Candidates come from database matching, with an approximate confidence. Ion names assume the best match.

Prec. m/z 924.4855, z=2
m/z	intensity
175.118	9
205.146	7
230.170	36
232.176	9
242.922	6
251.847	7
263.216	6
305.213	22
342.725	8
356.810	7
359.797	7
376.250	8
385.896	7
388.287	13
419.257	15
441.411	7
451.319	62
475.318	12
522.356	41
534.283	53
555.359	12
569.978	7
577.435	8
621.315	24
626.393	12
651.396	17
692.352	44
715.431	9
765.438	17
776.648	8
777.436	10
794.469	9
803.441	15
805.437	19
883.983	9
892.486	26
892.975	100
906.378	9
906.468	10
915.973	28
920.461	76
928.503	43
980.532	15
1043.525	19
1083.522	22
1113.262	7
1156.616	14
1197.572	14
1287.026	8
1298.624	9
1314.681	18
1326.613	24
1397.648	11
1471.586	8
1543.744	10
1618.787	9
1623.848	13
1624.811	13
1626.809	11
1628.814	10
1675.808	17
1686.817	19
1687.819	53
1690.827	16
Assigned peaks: 451.319: y_1+ +K[TMTpro]; 522.356: y_2+ +A; 651.396: y_3+ +E; 765.438: y_4+ +N; 928.503: y_5+ +Y; 1043.525: y_6+ +D; 1156.616: y_7+ +L; 1314.681: y_9+ +SA; 419.257: b_1+ +[TMTpro]-N; 534.283: b_2+ +D; 621.315: b_3+ +S; 692.352: b_4+ +A; 805.437: b_5+ +L; 920.461: b_6+ +D; 1083.522: b_7+ +Y; 1197.572: b_8+ +N; 1326.613: b_9+ +E; 1397.648: b_10+ +A; 777.436: a_5+; 915.973: parent-NH3++; 305.213: cleaved tag
Candidate peptides:
1. [TMTpro]-NDSALDYNEAK[TMTpro] (99%)
Modified residues: a TMTpro tag on the N-terminus and a TMTpro tag on K11
Monoisotopic mass: 1846.9558 Da
Mass error: +0.3 ppm
Matched intensity: 50%
Specificity: one end was not made by the enzyme
Residues the ladder does not order: none

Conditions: Material from Mus musculus was analysed. Tissue pulverised in liquid nitrogen; whole-tissue lysate in Laemmli buffer or low-soluble fraction after SDS/water washes; S-Trap trypsin digestion, TMT16plex labelling, high-pH RP fractionation; nano-LC C18 on Orbitrap Fusion Lumos, positive DDA. Experimental condition: strain: C57BL/6J; genotype: wild type; mixed in run: ages 6, 15, 24 and 30 months. Digestion: trypsin. Analysis was carried out on Orbitrap Fusion Lumos.